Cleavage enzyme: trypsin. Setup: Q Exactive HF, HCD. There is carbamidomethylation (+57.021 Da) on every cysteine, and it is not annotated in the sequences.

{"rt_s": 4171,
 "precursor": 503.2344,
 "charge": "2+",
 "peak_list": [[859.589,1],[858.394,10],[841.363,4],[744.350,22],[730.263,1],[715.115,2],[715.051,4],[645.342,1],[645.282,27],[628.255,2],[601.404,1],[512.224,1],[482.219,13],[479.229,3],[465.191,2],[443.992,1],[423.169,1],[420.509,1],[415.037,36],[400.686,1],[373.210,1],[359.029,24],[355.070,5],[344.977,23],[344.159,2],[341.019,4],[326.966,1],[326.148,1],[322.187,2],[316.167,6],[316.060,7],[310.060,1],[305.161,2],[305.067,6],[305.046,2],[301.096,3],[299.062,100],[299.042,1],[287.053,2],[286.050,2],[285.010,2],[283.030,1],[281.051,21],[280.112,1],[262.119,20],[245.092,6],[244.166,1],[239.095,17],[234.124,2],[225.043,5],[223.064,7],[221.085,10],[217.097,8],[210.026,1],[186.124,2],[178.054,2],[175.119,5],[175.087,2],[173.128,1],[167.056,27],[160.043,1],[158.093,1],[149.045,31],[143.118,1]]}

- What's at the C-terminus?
  Arginine, written R.

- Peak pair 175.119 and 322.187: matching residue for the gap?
  Spacing 147.068 -> phenylalanine (F), residue mass 147.068.

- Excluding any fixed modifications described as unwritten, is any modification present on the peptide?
  Nope.

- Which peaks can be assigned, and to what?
  y(1)	175.119
y(2)	322.187
y(3)	482.219
y(4)	645.282
y(5)	744.350
y(6)	858.394
b(2)	262.119
y(1)-NH3	158.093
y(2)-NH3	305.161
y(3)-NH3	465.191
y(4)-NH3	628.255
y(6)-NH3	841.363
b(2)-NH3	245.092
b(3)-NH3	344.159
a(2)	234.124
internal-VYC	423.169

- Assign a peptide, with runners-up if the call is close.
  FNVYCFR
Probability correct: 99%
Not ruled out: -

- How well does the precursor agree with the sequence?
  Error in ppm: +0.4 (calculated m/z 503.2342).

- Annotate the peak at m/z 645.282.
  m/z 645.282 represents y(4), namely the last 4 residues (YCFR), charge 1+.

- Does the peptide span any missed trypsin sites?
  No missed cleavages.